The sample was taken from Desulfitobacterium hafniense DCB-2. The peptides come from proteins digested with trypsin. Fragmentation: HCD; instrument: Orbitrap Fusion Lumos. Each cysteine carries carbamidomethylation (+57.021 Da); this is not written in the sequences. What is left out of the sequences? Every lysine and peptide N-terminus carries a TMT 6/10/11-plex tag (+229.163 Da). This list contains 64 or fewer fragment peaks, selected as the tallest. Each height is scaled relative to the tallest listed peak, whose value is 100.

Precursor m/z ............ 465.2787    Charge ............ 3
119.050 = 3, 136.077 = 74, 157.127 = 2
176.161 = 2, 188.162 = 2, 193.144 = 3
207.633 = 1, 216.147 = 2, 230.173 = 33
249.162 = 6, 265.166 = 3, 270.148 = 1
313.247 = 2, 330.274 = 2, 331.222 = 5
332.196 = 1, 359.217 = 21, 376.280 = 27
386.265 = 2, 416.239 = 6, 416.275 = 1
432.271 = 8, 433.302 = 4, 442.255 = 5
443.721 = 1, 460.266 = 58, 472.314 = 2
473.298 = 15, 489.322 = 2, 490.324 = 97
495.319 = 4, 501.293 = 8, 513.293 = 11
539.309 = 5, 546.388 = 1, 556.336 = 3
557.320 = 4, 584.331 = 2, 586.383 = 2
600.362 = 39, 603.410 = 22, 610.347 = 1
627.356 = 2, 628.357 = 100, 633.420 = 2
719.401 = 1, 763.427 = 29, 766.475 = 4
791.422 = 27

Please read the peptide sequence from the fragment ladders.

The precursor is at m/z 465.2787, its charge is 3+, and its neutral mass is 1392.814 Da.

y ions, from the C-terminus, starting at water plus a proton (19.018):
y1 376.280: +357.262 = K(+229.16)
y2 490.324: +114.044 = N
y3 603.410: +113.086 = L/I
y4 766.475: +163.065 = Y
Intact peptide (MH+) less the final y ion: 627.35 = an unresolved gap

b series, N-terminal residue first, counted from a proton (1.007):
b1 359.217: +358.210 = E with the terminal +229.16
b2 460.266: +101.049 = T
b3 557.320: +97.054 = P
b4 628.357: +71.037 = A
b5 791.422: +163.065 = Y
Last b ion to MH+ minus water: 584.39 = an unresolved gap

Record: peptide ETPAYINK, matched; mass 1392.802 Da, calculated. These steps cannot tell L from I.

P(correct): 99%
Identified fragments:
  136.077 Imm-Y
  230.173 whole tag
  270.148 internal-TPA
  331.222 a1
  359.217 b1
  376.280 y1
  432.271 a2
  442.255 b2-18
  460.266 b2
  472.314 y2-18
  473.298 y2-17
  490.324 y2
  539.309 b3-18
  557.320 b3
  586.383 y3-17
  600.362 a4
  603.410 y3
  610.347 b4-18
  628.357 b4
  763.427 a5
  766.475 y4
  791.422 b5